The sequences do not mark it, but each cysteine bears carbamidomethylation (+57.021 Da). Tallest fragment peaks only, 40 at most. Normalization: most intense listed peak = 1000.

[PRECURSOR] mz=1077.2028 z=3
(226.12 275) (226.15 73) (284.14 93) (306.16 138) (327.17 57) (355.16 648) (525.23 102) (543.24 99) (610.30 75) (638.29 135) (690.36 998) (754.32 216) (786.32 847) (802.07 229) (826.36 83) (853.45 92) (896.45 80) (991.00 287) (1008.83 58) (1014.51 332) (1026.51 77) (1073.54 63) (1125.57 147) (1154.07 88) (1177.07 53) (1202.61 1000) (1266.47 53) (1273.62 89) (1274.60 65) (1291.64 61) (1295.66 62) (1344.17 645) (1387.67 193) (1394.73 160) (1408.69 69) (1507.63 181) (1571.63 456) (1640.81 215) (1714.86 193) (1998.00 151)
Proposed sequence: STPQEPWPGPTAPSPTSRPPWAVDPAFAER, probability 90%
Molecular formula: C147H213N39O44
Calculated monoisotopic mass: 3228.5629 Da
Precursor mass error: +7.3 ppm
Share of listed intensity explained: 58%
Backbone bonds with an ion: 10 of 29
Measured neutral mass: 3228.587 Da
Peak identities:
internal PQ 226.12
internal PW 284.14
internal TPQ 327.17
internal PQE 355.16
b5-18 525.23
b5 543.24
internal PQEPW 638.29
y6 690.36
b7 826.36
y18^2 991.00
y28^3 1014.51
y19^2 1026.51
y21^2 1125.57
y22^2 1154.07
y23^2 1202.61
y24^2 1295.66
y25^2 1344.17
y26^2 1408.69

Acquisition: Organism(s): Homo sapiens. The sample: material: peripheral blood mononuclear cell nuclear extract; treatment: none (nuclear proteome); extract: nuclear extract, FASP digest; method: label-free, SAX fractionation; fraction: SAX pH 8. Fragmentation | HCD.